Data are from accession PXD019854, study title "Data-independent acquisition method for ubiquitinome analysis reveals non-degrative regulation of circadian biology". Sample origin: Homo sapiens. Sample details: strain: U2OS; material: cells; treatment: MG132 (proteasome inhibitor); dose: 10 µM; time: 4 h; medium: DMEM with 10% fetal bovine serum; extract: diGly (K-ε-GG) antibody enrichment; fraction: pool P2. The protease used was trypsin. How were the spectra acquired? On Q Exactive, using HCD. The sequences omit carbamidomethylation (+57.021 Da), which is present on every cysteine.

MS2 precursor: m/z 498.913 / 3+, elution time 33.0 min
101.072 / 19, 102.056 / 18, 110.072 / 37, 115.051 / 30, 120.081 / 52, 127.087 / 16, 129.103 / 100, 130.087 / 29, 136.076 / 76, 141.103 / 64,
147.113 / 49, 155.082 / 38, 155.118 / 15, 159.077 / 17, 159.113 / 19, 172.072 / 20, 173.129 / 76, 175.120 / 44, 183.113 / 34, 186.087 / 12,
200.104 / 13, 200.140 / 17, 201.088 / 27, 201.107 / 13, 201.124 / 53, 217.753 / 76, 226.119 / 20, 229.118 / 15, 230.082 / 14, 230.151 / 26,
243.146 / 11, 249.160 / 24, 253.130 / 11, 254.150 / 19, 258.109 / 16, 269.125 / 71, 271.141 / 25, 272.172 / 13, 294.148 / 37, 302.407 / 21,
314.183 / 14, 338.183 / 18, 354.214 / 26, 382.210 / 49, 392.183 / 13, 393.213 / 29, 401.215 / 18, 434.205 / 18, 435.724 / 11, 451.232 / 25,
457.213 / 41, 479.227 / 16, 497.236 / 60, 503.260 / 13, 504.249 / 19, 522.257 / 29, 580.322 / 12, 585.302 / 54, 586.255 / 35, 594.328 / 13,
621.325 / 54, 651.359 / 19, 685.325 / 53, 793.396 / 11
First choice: PGNLDAK(gg)VEYM(ox)K
How sure: high, 99%
Modifications: a diglycine remnant of ubiquitin on K7 and oxidation on M11 | Molecular formula: C64H103N17O22S | Theoretical neutral mass: 1493.7184 Da | Bonds covered: 9 of 11 | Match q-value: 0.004 | From protein: Protein Smaug homolog 1 (SAMD4A, Q9UPU9) | Protein positions: 92-103 | Organism: Homo sapiens | Observed mass: 1493.717 Da | Order taken from the database: P1-G2, A6-K7
Ion assignments: 147.113 -> y1, 294.148 -> y2, 457.213 -> y3, 586.255 -> y4, 685.325 -> y5, 155.082 -> b2, 269.125 -> b3, 382.210 -> b4, 497.236 -> b5, 129.103 -> y1-H2O, 130.087 -> y1-NH3, 230.151 -> y2-CH4SO, 393.213 -> y3-CH4SO, 522.257 -> y4-CH4SO, 621.325 -> y5-CH4SO, 479.227 -> b5-H2O, 127.087 -> a2, 354.214 -> a4, 392.183 -> int. VEY, 102.056 -> imm E, 136.076 -> imm Y